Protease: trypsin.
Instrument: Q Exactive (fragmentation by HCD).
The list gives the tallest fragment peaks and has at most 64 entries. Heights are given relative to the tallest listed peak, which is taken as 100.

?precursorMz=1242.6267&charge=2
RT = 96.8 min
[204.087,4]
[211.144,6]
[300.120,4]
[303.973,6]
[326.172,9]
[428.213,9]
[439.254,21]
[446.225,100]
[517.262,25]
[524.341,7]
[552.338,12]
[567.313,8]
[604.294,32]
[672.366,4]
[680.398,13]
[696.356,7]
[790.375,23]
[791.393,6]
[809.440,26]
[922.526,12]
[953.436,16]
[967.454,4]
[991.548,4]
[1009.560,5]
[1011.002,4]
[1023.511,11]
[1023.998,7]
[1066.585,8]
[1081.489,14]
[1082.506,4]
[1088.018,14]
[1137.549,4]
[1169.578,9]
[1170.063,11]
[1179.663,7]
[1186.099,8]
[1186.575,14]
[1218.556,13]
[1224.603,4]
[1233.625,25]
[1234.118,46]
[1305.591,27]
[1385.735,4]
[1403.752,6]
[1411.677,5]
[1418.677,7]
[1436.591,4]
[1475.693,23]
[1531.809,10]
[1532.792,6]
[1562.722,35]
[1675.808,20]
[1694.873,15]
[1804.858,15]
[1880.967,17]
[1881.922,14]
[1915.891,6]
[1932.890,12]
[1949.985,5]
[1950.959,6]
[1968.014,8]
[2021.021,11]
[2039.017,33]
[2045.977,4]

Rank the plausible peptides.
1) LPVELQELSGLSHQYWSAPSDK, secure, 99%

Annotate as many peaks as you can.
211.14 (b2), 300.12 (PSD internal), 326.17 (PVE internal), 428.21 (y4-H2O), 439.25 (b4), 446.23 (y4), 517.26 (y5), 524.34 (a5), 552.34 (b5), 567.31 (PVELQ internal), 604.29 (y6), 680.40 (b6), 696.36 (PVELQE internal), 790.38 (y7), 809.44 (b7), 922.53 (b8), 953.44 (y8), 991.55 (b9-H2O), 1009.56 (b9), 1011.00 (b18-H2O^2), 1023.51 (y18^2), 1066.59 (b10), 1081.49 (y9), 1088.02 (y19^2), 1137.55 (y20^2), 1169.58 (b21^2), 1179.66 (b11), 1218.56 (y10), 1233.63 (p-H2O^2), 1234.12 (p-NH3^2), 1305.59 (y11), 1385.74 (b13-H2O), 1403.75 (b13), 1418.68 (y12), 1475.69 (y13), 1531.81 (b14), 1562.72 (y14), 1675.81 (y15), 1694.87 (b15), 1804.86 (y16), 1880.97 (b16), 1915.89 (y17-NH3), 1932.89 (y17), 1949.99 (b17-H2O), 1950.96 (b17-NH3), 2021.02 (b18-H2O), 2039.02 (b18), 2045.98 (y18)

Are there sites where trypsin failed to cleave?
Zero missed sites.

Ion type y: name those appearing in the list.
y4, y5, y6, y7, y8, y9, y10, y11, y12, y13, y14, y15, y16, y17, y18, y19 and y20.

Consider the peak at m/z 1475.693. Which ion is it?
m/z 1475.693 = y13; the last 13 residues (GLSHQYWSAPSDK), charge 1+.